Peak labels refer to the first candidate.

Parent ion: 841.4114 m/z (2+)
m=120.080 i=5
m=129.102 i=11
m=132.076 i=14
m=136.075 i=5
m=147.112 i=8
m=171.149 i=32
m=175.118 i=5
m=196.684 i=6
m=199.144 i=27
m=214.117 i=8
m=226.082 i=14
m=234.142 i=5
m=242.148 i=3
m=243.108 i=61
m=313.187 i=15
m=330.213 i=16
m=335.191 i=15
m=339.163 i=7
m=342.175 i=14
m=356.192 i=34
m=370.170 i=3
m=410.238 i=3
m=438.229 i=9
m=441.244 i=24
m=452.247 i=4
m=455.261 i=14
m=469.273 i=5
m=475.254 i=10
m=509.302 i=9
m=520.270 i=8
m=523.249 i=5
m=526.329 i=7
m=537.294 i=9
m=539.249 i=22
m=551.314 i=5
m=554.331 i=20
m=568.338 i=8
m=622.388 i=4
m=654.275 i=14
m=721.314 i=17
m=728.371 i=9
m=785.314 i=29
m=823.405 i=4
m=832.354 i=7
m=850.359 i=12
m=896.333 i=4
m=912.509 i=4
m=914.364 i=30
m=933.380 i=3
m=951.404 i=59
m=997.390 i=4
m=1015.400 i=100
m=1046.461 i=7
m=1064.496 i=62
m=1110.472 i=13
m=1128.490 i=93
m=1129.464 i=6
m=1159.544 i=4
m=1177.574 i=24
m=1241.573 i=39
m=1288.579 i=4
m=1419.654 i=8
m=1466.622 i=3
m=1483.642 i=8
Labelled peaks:
147.112: y1
234.142: y2
335.191: y3
539.249: y5
654.275: y6
785.314: y7
914.364: y8
1015.400: y9
1128.490: y10
1241.573: y11
199.144: b2
313.187: b3
441.244: b4
554.331: b5
129.102: y1-H2O
721.314: y7-CH4SO
850.359: y8-CH4SO
951.404: y9-CH4SO
997.390: y9-H2O
1064.496: y10-CH4SO
1110.472: y10-H2O
1177.574: y11-CH4SO
171.149: a2
214.117: int(VN)
242.148: int(QL)
243.108: int(NQ)
342.175: int(VNQ)
356.192: int(NQL)
455.261: int(VNQL)
469.273: int(NQLL)
Rank 1: VVNQLLTEMDGM(+15.99)TSK
Confidence: firm
Other possibilities: none in contention
Precursor error: +1.2 ppm
Bonds covered: 12 of 14
Protein's organism: Sordaria macrospora
Observed mass: 1680.808 Da
Order taken from the database: G11-M12

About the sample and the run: Sample origin: Sordaria macrospora. Digestion protease: trypsin.